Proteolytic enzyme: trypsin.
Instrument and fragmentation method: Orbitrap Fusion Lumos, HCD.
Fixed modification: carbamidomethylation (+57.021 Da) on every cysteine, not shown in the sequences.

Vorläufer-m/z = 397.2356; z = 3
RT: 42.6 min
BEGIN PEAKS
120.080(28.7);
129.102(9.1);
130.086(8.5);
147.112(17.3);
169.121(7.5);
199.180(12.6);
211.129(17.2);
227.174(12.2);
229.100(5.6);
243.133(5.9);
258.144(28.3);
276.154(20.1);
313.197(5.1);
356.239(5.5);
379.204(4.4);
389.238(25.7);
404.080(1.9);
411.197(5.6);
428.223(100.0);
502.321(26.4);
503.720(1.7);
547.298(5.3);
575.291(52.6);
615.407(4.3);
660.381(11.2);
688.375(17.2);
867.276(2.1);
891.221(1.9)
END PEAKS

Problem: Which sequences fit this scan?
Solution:
  RGVDFLILEK [confident, 99%]

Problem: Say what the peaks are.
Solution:
120.080 → immonium F
129.102 → y1-H2O
130.086 → y1-NH3
147.112 → y1
199.180 → int LI-CO
227.174 → int LI
243.133 → int LE
258.144 → y2-H2O
276.154 → y2
313.197 → b3
389.238 → y3
411.197 → b4-NH3
428.223 → b4
502.321 → y4
547.298 → a5
575.291 → b5
615.407 → y5
660.381 → a6
688.375 → b6

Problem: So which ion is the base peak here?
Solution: Assignment for m/z 428.223: b4, i.e. the first 4 residues (RGVD), charge 1+.

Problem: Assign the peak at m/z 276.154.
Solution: m/z 276.154: y2, the last 2 residues (EK), charge 1+.